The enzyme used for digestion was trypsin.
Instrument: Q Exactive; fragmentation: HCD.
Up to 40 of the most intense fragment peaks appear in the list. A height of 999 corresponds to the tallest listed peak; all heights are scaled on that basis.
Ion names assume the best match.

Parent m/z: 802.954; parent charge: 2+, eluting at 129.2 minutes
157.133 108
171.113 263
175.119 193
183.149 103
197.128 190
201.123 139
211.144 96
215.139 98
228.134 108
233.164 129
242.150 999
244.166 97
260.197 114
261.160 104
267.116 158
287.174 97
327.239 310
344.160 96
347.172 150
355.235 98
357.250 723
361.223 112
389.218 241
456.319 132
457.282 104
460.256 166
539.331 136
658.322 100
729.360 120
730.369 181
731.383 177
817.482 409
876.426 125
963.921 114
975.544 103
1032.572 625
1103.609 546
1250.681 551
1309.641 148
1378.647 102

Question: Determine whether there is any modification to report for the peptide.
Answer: No modification to report.

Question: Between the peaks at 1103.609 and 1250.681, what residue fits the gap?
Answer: It works out to 147.072, which fits phenylalanine (F) (residue mass 147.068).

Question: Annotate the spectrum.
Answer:
* 260.197 = y2+ +LK
* 357.250 = y3+ +P
* 456.319 = y4+ +V
* 817.482 = y7+ +PYT
* 975.544 = y9+ +GT
* 1032.572 = y10+ +G
* 1103.609 = y11+ +A
* 1250.681 = y12+ +F
* 171.113 = b2+ +IG
* 242.150 = b3+ +A
* 355.235 = b4+ +I
* 327.239 = a4+
* 183.149 = int(PL-CO)
* 197.128 = int(VP)
* 201.123 = int(TV)
* 211.144 = int(PL)
* 233.164 = int(IF-CO)
* 261.160 = int(IF)
* 389.218 = int(GAIF)

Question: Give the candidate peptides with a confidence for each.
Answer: IGAIFAGGTPYTVPLK (secure, 99%)

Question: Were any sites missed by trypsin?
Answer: The peptide contains none.